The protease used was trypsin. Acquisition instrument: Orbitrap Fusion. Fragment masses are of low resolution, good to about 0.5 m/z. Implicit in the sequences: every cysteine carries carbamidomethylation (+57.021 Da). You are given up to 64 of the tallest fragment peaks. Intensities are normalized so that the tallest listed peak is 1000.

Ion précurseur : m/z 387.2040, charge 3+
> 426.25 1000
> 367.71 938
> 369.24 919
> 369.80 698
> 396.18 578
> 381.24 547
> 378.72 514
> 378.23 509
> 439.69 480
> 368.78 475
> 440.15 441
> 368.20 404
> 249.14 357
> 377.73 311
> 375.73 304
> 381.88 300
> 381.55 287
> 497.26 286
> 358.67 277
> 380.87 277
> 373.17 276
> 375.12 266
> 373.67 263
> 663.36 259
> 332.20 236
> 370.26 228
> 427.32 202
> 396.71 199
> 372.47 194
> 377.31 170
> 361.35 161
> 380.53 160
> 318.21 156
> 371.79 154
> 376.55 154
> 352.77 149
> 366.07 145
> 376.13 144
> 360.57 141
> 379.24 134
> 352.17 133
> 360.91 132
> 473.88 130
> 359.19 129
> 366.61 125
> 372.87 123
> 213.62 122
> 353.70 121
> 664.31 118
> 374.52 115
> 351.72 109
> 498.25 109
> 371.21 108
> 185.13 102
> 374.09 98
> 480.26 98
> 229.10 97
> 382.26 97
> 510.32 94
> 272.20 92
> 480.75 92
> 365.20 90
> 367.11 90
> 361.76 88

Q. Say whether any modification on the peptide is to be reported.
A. No, none.

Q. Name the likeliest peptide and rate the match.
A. LVPDHTAGGHR (95%)

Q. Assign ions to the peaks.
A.
- 185.13: a2 or y3++
- 249.14: y5++
- 332.20: b6++
- 352.17: y3-NH3
- 367.71: b7++
- 369.24: y3
- 381.24: precursor-H2O+++
- 396.18: b8++
- 426.25: y4
- 427.32: y4 M+1
- 497.26: y5
- 498.25: y5 M+1
- 663.36: b6
- 664.31: b6 M+1

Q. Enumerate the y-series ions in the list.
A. y3, y4 and y5.

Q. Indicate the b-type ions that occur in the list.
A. b6, b7 and b8.

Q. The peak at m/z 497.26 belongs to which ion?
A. The signal at m/z 497.26 is annotated y5: the last 5 residues (AGGHR), charge 1+.